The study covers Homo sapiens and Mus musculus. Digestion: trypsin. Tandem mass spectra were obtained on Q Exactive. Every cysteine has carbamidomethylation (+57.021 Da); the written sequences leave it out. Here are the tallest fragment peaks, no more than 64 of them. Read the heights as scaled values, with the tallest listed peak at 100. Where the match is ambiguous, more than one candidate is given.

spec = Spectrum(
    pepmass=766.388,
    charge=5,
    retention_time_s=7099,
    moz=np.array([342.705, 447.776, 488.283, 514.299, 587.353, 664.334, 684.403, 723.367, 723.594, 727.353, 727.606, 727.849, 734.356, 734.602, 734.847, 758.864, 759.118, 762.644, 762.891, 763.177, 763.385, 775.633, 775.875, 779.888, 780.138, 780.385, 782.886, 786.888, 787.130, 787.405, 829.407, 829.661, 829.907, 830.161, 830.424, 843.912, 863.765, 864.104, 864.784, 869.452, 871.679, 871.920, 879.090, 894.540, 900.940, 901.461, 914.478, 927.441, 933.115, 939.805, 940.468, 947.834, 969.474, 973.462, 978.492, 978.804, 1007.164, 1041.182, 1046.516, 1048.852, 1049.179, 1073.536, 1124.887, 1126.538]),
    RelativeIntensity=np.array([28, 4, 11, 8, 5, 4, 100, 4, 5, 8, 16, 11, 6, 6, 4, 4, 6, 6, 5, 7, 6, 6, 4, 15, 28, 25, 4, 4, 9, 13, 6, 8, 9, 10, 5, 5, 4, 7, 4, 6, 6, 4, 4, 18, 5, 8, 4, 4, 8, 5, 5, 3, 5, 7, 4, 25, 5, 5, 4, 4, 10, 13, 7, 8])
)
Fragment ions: 684.403 (y6+), 342.705 (y6++), 978.804 (b25+++), 894.540 (y8+), 787.405 (y14++), 488.283 (y4+), 1049.179 (b27+++ M+1), 514.299 (b5+), 901.461 (y22+++), 933.115 (b24+++), 1126.538 (b11+), 973.462 (b17-H2O++), 864.104 (y21+++ M+1), 900.940 (b16++), 587.353 (y5+), 1007.164 (y25+++), 939.805 (y23+++), 1046.516 (b18++), 1048.852 (b27+++), 863.765 (y21+++), 447.776 (y8++)
Rank 1: KTVQGPPTSDDIFEREYKYGAHNYHPLPVALER (90%)
Modified residues: none; Chemical formula: C173H259N47O52; Calculated monoisotopic mass: 3826.9067 Da; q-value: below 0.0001; Protein match: Ornithine aminotransferase, mitochondrial (OAT, P04181); Residues: 32-64; Order not shown by the fragments: K1-G5, P6-T8, S9-D10, F13-E16, Y17-K18, G20-Y24, P26-L27, A30-R33